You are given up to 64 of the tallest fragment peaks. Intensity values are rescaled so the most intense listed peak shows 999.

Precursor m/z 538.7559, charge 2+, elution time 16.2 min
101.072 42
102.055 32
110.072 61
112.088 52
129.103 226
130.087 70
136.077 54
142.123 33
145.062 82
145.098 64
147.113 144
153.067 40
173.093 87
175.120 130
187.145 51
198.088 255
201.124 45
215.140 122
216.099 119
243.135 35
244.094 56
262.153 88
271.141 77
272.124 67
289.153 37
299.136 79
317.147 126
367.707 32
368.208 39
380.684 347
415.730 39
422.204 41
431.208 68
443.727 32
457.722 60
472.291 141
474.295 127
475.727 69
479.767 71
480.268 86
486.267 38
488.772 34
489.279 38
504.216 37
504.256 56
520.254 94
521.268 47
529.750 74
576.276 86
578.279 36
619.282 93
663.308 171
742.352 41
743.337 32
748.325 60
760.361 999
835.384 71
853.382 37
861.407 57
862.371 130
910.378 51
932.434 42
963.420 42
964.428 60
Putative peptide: GSATPSGQESR
ID confidence: firm, 99%
Lower-ranked matches: none in contention
Formula: C41H69N15O19; Monoisotopic mass: 1075.4894 Da; Precursor mass error: +7.3 ppm; Explained intensity: 54%; Cleavages seen: 7 of 10; From protein: Chromobox protein homolog 2 (CBX2, Q14781); Observed mass: 1075.497 Da
Peak annotations: 760.361 -> y7 | 380.684 -> y7^2+ | 198.088 -> b3-18 | 663.308 -> y6 | 175.120 -> y1 | 317.147 -> b4 | 216.099 -> b3 | 262.153 -> y2 | 173.093 -> internal AT | 576.276 -> y5 | 145.062 -> b2 | 299.136 -> b4-18 | 529.750 -> prec-18^2+ | 431.208 -> y8^2+ | 145.098 -> internal AT-28 | 457.722 -> y9-18^2+ | 861.407 -> y8 | 112.088 -> imm(R-17) | 101.072 -> imm(Q) | 422.204 -> y8-18^2+ | 742.352 -> y7-18 | 289.153 -> a4 | 102.055 -> imm(E) | 743.337 -> y7-17

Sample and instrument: Source organism: Homo sapiens. Recorded for this sample: material: cell line; strain: A2780. Proteolytic enzyme: trypsin. The experiment used HCD for fragmentation.